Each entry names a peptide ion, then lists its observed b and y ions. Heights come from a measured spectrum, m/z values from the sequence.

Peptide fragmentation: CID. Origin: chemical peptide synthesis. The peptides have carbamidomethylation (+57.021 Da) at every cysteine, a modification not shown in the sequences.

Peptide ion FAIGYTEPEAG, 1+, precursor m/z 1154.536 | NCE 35
1079.504	100 b10
1008.467	27 b9
1007.468	1 y10
936.431	16 y9
879.425	2 b8
823.347	14 y8
782.372	70 b7
766.325	4 y7
653.329	2 b6
603.262	4 y6
552.282	3 b5
502.214	4 y5
373.172	9 y4
332.197	3 b3

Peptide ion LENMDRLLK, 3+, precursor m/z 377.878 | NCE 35
872.429	2 b7
644.409	1 y5
529.382	2 y4
509.771	53 y8(2+)
493.260	1 b8(2+)
445.250	100 y7(2+)
436.718	8 b7(2+)
388.228	4 y6(2+)
357.177	2 b3
322.708	2 y5(2+)
265.195	5 y4(2+)
243.134	17 b2
147.113	2 y1
130.602	2 y2(2+)

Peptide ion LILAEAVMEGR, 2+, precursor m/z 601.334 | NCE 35
1088.577	2 y10
1027.549	4 b10
975.493	67 y9
970.528	12 b9
862.409	43 y8
841.485	20 b8
791.372	39 y7
710.445	29 b7
662.329	40 y6
611.376	11 b6
591.292	100 y5
544.792	11 y10(2+)
540.339	21 b5
492.223	69 y4
488.250	44 y9(2+)
431.708	2 y8(2+)
411.297	12 b4
396.189	4 y7(2+)
361.183	34 y3
340.259	19 b3
331.668	4 y6(2+)
296.150	4 y5(2+)
232.140	11 y2
227.175	24 b2
175.119	3 y1

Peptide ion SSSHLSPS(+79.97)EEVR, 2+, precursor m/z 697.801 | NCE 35
1220.483	8 b11
1121.415	9 b10
996.440	11 y8
992.372	4 b9
883.356	41 y7
863.329	16 b8
796.324	34 y6
654.285	10 y11(2+)
610.769	19 y10(2+)
599.278	100 b6
567.253	12 y9(2+)
561.211	8 b10(2+)
532.273	18 y4
512.246	95 b5
496.690	3 b9(2+)
442.181	5 y7(2+)
403.230	10 y3
399.162	17 b4
398.665	1 y6(2+)
348.669	1 b7(2+)
274.187	27 y2
262.103	3 b3

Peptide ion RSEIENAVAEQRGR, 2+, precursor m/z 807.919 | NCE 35
1458.729	1 y13
1440.719	1 b13
1242.655	2 y11
1099.538	9 b10
1000.528	4 y9
970.495	1 b9
899.458	1 b8
886.485	2 y8
800.390	13 b7
729.868	100 y13(2+)
720.863	15 b13(2+)
692.352	3 b12(2+)
686.352	2 y12(2+)
615.310	5 b5
516.300	4 y4
373.183	1 b3

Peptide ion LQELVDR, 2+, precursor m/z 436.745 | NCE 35
759.400	2 y6
698.372	4 b6
631.341	100 y5
583.345	3 b5
502.298	18 y4
484.277	5 b4
389.214	12 y3
380.203	9 y6(2+)
371.193	19 b3
290.146	7 y2
242.150	41 b2
175.119	4 y1

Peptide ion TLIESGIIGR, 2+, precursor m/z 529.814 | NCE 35
884.509	2 b9
844.489	100 y8
827.487	13 b8
731.405	65 y7
714.403	12 b7
602.362	42 y6
601.319	5 b6
544.298	6 b5
515.330	26 y5
479.290	2 y9(2+)
458.309	11 y4
457.266	18 b4
422.748	45 y8(2+)
345.224	21 y3
328.223	20 b3
232.140	17 y2
215.139	46 b2
175.119	2 y1

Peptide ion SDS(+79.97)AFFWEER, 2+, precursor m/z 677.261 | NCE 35
1179.403	5 b9
1151.456	6 y8
1050.360	2 b8
921.318	7 b7
913.420	39 y6
766.352	85 y5
735.239	3 b6
633.745	9 y9(2+)
619.283	100 y4
588.170	13 b5
576.232	4 y8(2+)
492.732	2 y7(2+)
457.214	3 y6(2+)
441.102	1 b4
433.204	37 y3
304.162	15 y2
203.066	3 b2

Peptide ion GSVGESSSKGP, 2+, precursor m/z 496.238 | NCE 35
876.406	68 b10
847.416	4 y9
819.384	91 b9
748.347	100 y8
691.289	26 b8
604.257	18 b7
562.283	55 y6
517.225	11 b6
475.251	54 y5
438.707	12 b10(2+)
430.193	29 b5
424.211	46 y9(2+)
410.196	7 b9(2+)
388.219	29 y4
346.167	2 y7(2+)
301.151	13 b4
244.129	33 b3
173.092	40 y2

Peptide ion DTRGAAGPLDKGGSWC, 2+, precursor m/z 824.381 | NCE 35
1283.634	2 b14
1275.579	2 y13
1196.602	2 b13
1147.520	4 y11
1139.580	3 b12
1082.559	12 b11
1076.483	7 y10
1019.461	4 y9
954.464	24 b10
839.437	15 b9
809.325	9 y7
766.867	100 y15(2+)
735.360	8 b15(2+)
726.353	7 b8
716.344	3 y14(2+)
694.298	15 y6
642.321	1 b14(2+)
629.300	7 b7
572.279	8 b6
566.203	3 y5
501.242	4 b5
373.183	1 b3
365.128	2 y2

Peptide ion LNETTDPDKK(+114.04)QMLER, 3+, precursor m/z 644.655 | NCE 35
1046.578	1 y7
1014.474	1 b9
918.483	1 y6
909.936	14 y14(2+)
886.379	2 b8
879.422	6 b14(2+)
852.915	100 y13(2+)
814.901	2 b13(2+)
788.393	63 y12(2+)
771.352	2 b7
758.359	6 b12(2+)
737.870	38 y11(2+)
692.839	9 b11(2+)
687.346	17 y10(2+)
676.345	7 y5
674.299	6 b6
629.832	85 y9(2+)
628.810	6 b10(2+)
559.272	8 b5
548.286	10 y4
523.792	9 y7(2+)
459.745	7 y6(2+)
458.225	8 b4
417.246	5 y3
357.177	9 b3
338.676	1 y5(2+)
304.162	1 y2
228.134	8 b2

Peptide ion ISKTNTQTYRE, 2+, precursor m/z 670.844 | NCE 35
1140.564	4 y9
1037.526	5 b9
1012.469	64 y8
911.422	39 y7
874.463	4 b8
797.379	20 y6
773.415	5 b7
696.331	12 y5
645.357	8 b6
614.302	73 y10(2+)
597.317	53 b10(2+)
570.786	100 y9(2+)
568.273	21 y4
544.309	5 b5
519.267	1 b9(2+)
467.225	11 y3
456.215	1 y7(2+)
430.266	9 b4
329.218	8 b3
304.162	5 y2

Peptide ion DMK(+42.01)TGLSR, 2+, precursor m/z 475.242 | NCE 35
775.365	4 b7
703.410	53 y6
688.333	12 b6
575.249	3 b5
533.304	100 y5
518.228	18 b4
432.257	45 y4
417.729	29 y7(2+)
417.180	58 b3
388.186	3 b7(2+)
375.235	8 y3
352.208	57 y6(2+)
344.670	2 b6(2+)
262.151	19 y2
259.618	8 b4(2+)
247.075	13 b2
216.632	5 y4(2+)
175.119	5 y1

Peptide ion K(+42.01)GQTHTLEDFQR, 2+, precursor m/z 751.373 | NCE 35
1331.634	3 y11
1327.628	13 b11
1274.612	4 y10
1199.569	11 b10
1146.554	38 y9
1052.501	100 b9
1045.506	74 y8
937.474	40 b8
908.447	91 y7
808.431	28 b7
807.400	59 y6
695.347	32 b6
694.315	43 y5
666.321	17 y11(2+)
664.318	2 b11(2+)
637.810	7 y10(2+)
600.288	3 b10(2+)
594.299	35 b5
573.781	3 y9(2+)
565.273	58 y4
526.754	5 b9(2+)
523.257	4 y8(2+)
457.241	10 b4
450.246	95 y3
404.719	2 b7(2+)
356.193	10 b3
303.178	5 y2
228.134	6 b2